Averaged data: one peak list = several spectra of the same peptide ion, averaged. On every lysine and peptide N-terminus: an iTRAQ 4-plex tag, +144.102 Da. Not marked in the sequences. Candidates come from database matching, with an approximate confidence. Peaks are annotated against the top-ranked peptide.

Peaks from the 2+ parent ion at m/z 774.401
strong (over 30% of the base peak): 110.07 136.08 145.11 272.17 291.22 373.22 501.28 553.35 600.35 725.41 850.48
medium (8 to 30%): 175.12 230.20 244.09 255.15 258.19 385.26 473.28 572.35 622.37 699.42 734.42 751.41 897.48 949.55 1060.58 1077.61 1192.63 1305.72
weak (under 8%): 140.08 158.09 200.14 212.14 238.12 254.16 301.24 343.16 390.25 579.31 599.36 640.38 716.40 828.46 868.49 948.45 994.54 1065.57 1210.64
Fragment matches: 175.12 [y1], 272.17 [y2], 385.26 [y3], 553.35 [y5], 948.45 [y8], 258.19 [b1], 373.22 [b2], 501.28 [b3], 600.35 [b4], 699.42 [b5], 828.46 [b6], 158.09 [y1-NH3], 254.16 [y2-H2O], 255.15 [y2-NH3], 622.37 [y6-H3PO4], 751.41 [y7-H3PO4], 850.48 [y8-H3PO4], 949.55 [y9-H3PO4], 1077.61 [y10-H3PO4], 1192.63 [y11-H3PO4], 897.48 [b7-H3PO4], 994.54 [b8-H3PO4], 1065.57 [b9-H3PO4], 230.20 [a1], 473.28 [a3], 572.35 [a4], 725.41 [precursor-H3PO4 2+], 244.09 [int. DQ], 343.16 [int. DQV], 145.11 [intact tag]
Peptide: LDQVVES(ph)PAIPR
ID confidence: high, 99%
Explained intensity: 80%
Bonds covered: 10 of 11
Order not fixed by the main ion series: P8-A9

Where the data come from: This one is from Plasmodium falciparum. These are HCD spectra.